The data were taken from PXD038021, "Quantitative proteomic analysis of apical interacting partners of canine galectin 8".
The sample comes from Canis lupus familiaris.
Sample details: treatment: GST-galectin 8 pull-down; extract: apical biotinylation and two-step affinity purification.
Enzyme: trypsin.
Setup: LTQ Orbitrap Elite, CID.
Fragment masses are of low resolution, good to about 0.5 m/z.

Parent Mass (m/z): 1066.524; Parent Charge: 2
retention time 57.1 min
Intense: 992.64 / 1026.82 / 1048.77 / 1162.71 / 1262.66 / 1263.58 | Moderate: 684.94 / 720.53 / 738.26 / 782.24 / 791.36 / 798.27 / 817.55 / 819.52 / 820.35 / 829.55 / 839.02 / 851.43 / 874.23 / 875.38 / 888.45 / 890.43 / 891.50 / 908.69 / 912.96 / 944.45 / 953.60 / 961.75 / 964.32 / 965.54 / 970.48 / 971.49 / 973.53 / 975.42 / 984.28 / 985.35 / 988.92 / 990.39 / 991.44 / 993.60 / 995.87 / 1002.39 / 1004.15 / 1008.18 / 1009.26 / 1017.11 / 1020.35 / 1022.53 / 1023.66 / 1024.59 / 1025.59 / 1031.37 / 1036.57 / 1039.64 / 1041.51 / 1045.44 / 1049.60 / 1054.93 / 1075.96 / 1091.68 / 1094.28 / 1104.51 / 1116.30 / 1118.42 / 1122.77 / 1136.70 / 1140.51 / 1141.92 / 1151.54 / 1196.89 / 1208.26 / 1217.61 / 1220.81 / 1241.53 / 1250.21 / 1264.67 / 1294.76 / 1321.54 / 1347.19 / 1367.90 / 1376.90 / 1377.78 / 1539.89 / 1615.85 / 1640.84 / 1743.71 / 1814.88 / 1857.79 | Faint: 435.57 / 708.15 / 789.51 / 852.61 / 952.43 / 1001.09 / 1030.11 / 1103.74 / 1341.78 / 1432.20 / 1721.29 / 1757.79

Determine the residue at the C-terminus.
Glutamate, E.

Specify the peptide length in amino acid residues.
It has 20 residues.

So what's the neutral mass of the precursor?
2131.033 Da. Working: subtract the proton mass 1.00728 from the m/z, then multiply by 2.

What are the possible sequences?
GEFTGTYITAVTATSNEIKE (confident)

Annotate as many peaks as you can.
738.26,b7-H2O
820.35,y7
851.43,b8-H2O
852.61,b8-H2O M+1
891.50,y8
952.43,b9-H2O
970.48,b9
992.64,y9
993.60,y9 M+1
1023.66,b10-H2O
1024.59,b10-H2O M+1
1041.51,b10
1091.68,y10
1140.51,b11
1162.71,y11
1241.53,b12
1263.58,y12
1264.67,y12 M+1
1294.76,b13-H2O
1376.90,y13
1377.78,y13 M+1
1539.89,y14
1640.84,y15
1743.71,b17

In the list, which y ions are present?
y7, y8, y9, y10, y11, y12, y13, y14 and y15.

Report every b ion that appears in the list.
b9, b10, b11, b12 and b17.